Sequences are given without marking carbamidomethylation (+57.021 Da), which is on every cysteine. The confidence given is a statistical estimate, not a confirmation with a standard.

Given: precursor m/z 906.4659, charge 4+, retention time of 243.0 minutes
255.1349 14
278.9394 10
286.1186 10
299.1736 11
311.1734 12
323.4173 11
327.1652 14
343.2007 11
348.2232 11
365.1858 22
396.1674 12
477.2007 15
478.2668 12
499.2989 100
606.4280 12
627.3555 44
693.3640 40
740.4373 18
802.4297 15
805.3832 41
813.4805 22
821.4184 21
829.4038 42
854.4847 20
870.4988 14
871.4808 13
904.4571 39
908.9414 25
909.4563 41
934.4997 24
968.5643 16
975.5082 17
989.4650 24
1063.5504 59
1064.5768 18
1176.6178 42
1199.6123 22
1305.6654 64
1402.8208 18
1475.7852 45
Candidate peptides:
* (ac)-MIQTSKTEITDLRRTMQELEIELQSQLSMK	0.90
Chemical formula: C152H264N42O53S3 | Precursor error: -2.0 ppm | Protein: Keratin, type I cytoskeletal 15 (KRT15, P19012) | Protein positions: 314-343 | Measured neutral mass: 3621.834 Da | Stretches of unproven order: M1-L19, S25-Q26, S28-K30
Interpreted peaks: y3 (365.19); y4 (478.27); y6 (693.36); y7 (821.42); y8 (934.50); y9 (1063.55); y10 (1176.62); y11 (1305.67)

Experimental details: The sample was sourced from Homo sapiens. Dissociation method: HCD.